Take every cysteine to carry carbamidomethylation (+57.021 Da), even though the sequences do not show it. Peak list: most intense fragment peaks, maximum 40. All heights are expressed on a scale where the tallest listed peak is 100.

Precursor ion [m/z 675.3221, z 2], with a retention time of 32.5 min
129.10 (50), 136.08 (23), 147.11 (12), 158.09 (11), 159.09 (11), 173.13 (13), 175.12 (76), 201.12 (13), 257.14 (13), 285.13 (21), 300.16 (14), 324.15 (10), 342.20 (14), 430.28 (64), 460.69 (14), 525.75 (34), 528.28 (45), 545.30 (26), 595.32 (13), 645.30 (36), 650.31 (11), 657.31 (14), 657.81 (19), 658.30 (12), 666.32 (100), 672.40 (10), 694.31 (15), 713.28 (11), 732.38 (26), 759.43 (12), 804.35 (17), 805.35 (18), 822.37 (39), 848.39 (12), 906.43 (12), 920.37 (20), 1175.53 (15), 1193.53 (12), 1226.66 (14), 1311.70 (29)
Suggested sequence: no confident match
Precursor neutral mass: 1348.630 Da

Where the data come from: The biological material was derived from Homo sapiens. Sample conditions: material: lens fiber cells; extract: urea-insoluble fraction. Protein digestion was performed with trypsin. Note that the data were acquired on Q Exactive with HCD fragmentation.